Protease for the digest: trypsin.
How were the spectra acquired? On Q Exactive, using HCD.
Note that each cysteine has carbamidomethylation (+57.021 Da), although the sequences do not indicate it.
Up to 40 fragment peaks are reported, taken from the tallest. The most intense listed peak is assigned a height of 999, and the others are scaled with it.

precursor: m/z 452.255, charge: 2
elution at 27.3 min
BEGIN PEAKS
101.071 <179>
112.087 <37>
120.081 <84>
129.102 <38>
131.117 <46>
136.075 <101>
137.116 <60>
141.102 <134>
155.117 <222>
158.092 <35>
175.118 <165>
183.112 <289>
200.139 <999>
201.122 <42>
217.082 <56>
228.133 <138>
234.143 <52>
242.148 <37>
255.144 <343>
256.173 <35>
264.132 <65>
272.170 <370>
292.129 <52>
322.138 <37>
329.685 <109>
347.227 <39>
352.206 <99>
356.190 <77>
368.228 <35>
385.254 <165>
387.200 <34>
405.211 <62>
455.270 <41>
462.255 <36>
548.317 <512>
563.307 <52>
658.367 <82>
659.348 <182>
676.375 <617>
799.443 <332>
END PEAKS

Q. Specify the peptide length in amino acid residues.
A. It has 7 residues.

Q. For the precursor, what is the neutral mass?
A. Neutral mass = 2 × (m/z − 1.00728) = 902.495 Da.

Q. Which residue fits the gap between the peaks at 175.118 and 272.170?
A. Spacing 97.052 -> proline (P), residue mass 97.053.

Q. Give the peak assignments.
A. y1 at 175.118; y2 at 272.170; y3 at 385.254; y4 at 548.317; y5 at 676.375; b2 at 228.133; b3 at 356.190; y1-NH3 at 158.092; y2-NH3 at 255.144; y3-NH3 at 368.228; y5-NH3 at 659.348; a2 at 200.139; internal LQ at 242.148; internal QY-CO at 264.132; internal QY at 292.129; internal LQY at 405.211; Imm-Q at 101.071; Imm-R-NH3 at 112.087; Imm-Y at 136.075

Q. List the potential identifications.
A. NLQYLPR
Certainty: 0.99

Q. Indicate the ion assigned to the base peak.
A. The peak at m/z 200.139 is a2: the first 2 residues (NL), charge 1+, minus CO.

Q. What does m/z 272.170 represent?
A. Identity of m/z 272.170: y2 - the last 2 residues (PR), charge 1+.

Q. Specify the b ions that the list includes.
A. b2 and b3.